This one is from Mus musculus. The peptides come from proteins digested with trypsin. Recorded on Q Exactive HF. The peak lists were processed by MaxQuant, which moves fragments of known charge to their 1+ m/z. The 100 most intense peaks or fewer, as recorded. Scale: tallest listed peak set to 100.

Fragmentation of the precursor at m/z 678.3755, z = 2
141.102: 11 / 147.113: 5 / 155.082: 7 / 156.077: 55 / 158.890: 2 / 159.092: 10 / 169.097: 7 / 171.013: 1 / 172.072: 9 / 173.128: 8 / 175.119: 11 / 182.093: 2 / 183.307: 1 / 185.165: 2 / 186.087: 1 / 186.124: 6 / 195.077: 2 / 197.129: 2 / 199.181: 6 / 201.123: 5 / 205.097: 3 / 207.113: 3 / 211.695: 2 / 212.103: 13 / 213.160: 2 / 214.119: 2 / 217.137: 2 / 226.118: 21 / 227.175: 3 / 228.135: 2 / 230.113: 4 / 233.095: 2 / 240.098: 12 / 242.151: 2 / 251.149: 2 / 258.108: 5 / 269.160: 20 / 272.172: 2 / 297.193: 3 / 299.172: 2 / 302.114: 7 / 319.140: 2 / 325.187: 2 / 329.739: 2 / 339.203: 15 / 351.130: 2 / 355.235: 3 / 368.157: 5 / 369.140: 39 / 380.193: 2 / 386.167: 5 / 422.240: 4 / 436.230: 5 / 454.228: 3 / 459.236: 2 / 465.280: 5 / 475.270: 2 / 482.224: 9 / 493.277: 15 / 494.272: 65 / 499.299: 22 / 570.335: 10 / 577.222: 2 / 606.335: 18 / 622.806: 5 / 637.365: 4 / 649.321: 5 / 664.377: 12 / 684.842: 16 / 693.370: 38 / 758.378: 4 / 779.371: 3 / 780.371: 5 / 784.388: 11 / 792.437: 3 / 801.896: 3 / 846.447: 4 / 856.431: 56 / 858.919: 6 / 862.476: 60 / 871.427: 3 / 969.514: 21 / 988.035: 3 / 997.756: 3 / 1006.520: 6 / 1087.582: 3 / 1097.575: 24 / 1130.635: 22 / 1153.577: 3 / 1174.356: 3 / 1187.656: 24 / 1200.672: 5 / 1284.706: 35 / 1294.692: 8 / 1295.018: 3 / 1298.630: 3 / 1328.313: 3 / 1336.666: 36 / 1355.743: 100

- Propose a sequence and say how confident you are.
  APGPGLAQGLPQLH - 99%

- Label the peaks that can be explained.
  156.077: y1
269.160: y2
494.272: y4
664.377: y6
792.437: y7
1130.635: y11
1187.656: y12
1284.706: y13
169.097: b2
226.118: b3
380.193: b5
493.277: b6
862.476: b10
1087.582: b12
1200.672: b13
251.149: y2-H2O
846.447: y8-NH3
475.270: b6-H2O
141.102: a2
465.280: a6
1355.743: p
212.103: internal GPG
242.151: internal GLA
299.172: internal QGL
325.187: internal GPGL
339.203: internal LPQ
422.240: internal PGPGL

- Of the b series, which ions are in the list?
  b2, b3, b5, b6, b10, b12 and b13.